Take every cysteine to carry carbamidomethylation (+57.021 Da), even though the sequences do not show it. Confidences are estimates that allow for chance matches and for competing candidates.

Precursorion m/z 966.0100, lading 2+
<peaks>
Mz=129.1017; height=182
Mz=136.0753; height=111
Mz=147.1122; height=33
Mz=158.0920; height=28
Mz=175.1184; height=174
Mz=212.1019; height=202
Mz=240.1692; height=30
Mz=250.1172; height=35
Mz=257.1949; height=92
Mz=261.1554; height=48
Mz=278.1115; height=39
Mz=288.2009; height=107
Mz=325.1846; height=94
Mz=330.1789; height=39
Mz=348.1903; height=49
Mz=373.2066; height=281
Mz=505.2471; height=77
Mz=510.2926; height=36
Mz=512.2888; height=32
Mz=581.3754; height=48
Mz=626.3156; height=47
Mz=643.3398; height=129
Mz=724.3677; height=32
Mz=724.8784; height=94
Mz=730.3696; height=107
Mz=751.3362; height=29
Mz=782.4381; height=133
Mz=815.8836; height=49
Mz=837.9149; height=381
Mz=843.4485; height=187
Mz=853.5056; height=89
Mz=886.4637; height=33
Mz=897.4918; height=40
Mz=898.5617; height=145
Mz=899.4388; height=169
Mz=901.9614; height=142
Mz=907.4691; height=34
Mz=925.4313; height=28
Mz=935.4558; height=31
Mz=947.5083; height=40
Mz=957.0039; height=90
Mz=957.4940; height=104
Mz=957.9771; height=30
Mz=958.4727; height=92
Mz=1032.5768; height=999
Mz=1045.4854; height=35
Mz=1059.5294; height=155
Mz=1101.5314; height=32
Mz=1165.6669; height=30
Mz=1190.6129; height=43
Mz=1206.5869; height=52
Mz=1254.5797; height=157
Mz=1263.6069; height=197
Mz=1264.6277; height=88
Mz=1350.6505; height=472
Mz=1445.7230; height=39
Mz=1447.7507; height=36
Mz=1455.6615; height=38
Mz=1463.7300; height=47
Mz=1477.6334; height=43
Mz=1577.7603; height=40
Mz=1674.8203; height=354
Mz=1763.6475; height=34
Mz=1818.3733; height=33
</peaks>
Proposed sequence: KKPNISGFTDISPEELR (99%)
PTMs: none | Elemental formula: C85H139N23O28 | Taxon: Homo sapiens | Measured neutral mass: 1930.005 Da | Residues whose order the peaks leave open: P13-E15
Fragment ions: y1-17 at 158.0920; y1 at 175.1184; PN internal at 212.1019; b2-17 at 240.1692; b2 at 257.1949; y2 at 288.2009; PNI internal at 325.1846; b5 at 581.3754; y5-17 at 626.3156; y5 at 643.3398; y6 at 730.3696; y15^2 at 837.9149; y7 at 843.4485; y16^2 at 901.9614; precursor-18^2 at 957.0039; precursor-17^2 at 957.4940; y8 at 958.4727; y9 at 1059.5294; y10 at 1206.5869; y11 at 1263.6069; y12 at 1350.6505; y13-18 at 1445.7230; y13 at 1463.7300; y14 at 1577.7603; y15 at 1674.8203

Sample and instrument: The sample material stems from Homo sapiens. Sample details: run type: fraction series; strain: HEK293; material: cells; dose: 1 mg peptide; fraction: 03. Protein cleavage by trypsin. For these spectra the fragmentation method was HCD.